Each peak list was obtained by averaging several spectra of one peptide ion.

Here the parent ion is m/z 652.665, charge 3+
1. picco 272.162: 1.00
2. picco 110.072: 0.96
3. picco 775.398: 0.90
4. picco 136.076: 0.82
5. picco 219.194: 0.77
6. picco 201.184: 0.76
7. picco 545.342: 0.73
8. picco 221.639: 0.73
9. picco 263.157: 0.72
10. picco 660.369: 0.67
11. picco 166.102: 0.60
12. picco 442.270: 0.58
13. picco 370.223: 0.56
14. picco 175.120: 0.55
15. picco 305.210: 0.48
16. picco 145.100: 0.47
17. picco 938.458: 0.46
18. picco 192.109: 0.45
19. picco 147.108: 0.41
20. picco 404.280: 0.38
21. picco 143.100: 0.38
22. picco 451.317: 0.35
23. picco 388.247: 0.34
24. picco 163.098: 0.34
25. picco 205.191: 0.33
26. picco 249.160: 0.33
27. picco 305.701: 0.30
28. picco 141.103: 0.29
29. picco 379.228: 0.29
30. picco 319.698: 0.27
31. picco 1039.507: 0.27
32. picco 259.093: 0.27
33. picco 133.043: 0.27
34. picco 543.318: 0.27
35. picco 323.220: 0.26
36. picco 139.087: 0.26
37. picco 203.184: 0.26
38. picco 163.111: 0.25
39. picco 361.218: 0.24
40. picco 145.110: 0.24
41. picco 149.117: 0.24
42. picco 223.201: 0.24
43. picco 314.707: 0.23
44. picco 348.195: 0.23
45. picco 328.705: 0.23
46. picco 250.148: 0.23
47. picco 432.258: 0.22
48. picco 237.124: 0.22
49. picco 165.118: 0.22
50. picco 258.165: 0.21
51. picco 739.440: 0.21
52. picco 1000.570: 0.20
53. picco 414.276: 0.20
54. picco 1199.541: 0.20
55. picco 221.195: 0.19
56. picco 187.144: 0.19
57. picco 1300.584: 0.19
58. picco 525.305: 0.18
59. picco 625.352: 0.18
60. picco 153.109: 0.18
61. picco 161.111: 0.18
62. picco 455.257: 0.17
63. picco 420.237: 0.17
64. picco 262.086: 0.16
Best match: [+304.2054]-HTLTC[+57.0215]TYN[+0.9840]DLASVR (confidence 0.99)
Modifications: an iTRAQ 8-plex tag on the N-terminus, carbamidomethylation on C5 and deamidation on N8
Chemical formula: C76[13C]7H134N23[15N]O28S
Monoisotopic mass: 1954.9725 Da
Explained intensity: 52%
Backbone bonds with an ion: 12 of 13
Interpreted peaks:
1. picco 272.162: 1.00 = b2^2
2. picco 110.072: 0.96 = immonium H
3. picco 775.398: 0.90 = y7
4. picco 136.076: 0.82 = immonium Y
5. picco 219.194: 0.77 = unknown
6. picco 201.184: 0.76 = unknown
7. picco 545.342: 0.73 = y5
8. picco 221.639: 0.73 = b1^2
9. picco 263.157: 0.72 = b2-18^2
10. picco 660.369: 0.67 = y6
11. picco 166.102: 0.60 = unknown
12. picco 442.270: 0.58 = b1
13. picco 370.223: 0.56 = b4-18^2
14. picco 175.120: 0.55 = y1
15. picco 305.210: 0.48 = cleaved tag
16. picco 145.100: 0.47 = unknown
17. picco 938.458: 0.46 = y8
18. picco 192.109: 0.45 = unknown
19. picco 147.108: 0.41 = unknown
20. picco 404.280: 0.38 = unknown
21. picco 143.100: 0.38 = unknown
22. picco 451.317: 0.35 = unknown
23. picco 388.247: 0.34 = unknown
24. picco 163.098: 0.34 = unknown
25. picco 205.191: 0.33 = unknown
26. picco 249.160: 0.33 = unknown
27. picco 305.701: 0.30 = unknown
28. picco 141.103: 0.29 = unknown
29. picco 379.228: 0.29 = b4^2
30. picco 319.698: 0.27 = b3-18^2
31. picco 1039.507: 0.27 = y9
32. picco 259.093: 0.27 = unknown
33. picco 133.043: 0.27 = immonium C(cam)
34. picco 543.318: 0.27 = b2
35. picco 323.220: 0.26 = unknown
36. picco 139.087: 0.26 = unknown
37. picco 203.184: 0.26 = unknown
38. picco 163.111: 0.25 = unknown
39. picco 361.218: 0.24 = y3
40. picco 145.110: 0.24 = unknown
41. picco 149.117: 0.24 = unknown
42. picco 223.201: 0.24 = unknown
43. picco 314.707: 0.23 = unknown
44. picco 348.195: 0.23 = unknown
45. picco 328.705: 0.23 = b3^2
46. picco 250.148: 0.23 = unknown
47. picco 432.258: 0.22 = y4
48. picco 237.124: 0.22 = unknown
49. picco 165.118: 0.22 = unknown
50. picco 258.165: 0.21 = unknown
51. picco 739.440: 0.21 = b4-18
52. picco 1000.570: 0.20 = unknown
53. picco 414.276: 0.20 = a1
54. picco 1199.541: 0.20 = y10
55. picco 221.195: 0.19 = unknown
56. picco 187.144: 0.19 = unknown
57. picco 1300.584: 0.19 = y11
58. picco 525.305: 0.18 = b2-18
59. picco 625.352: 0.18 = unknown
60. picco 153.109: 0.18 = unknown
61. picco 161.111: 0.18 = unknown
62. picco 455.257: 0.17 = unknown
63. picco 420.237: 0.17 = unknown
64. picco 262.086: 0.16 = internal TC[+57.0215]

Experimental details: The sample was taken from Escherichia coli. Fragmentation technique: HCD.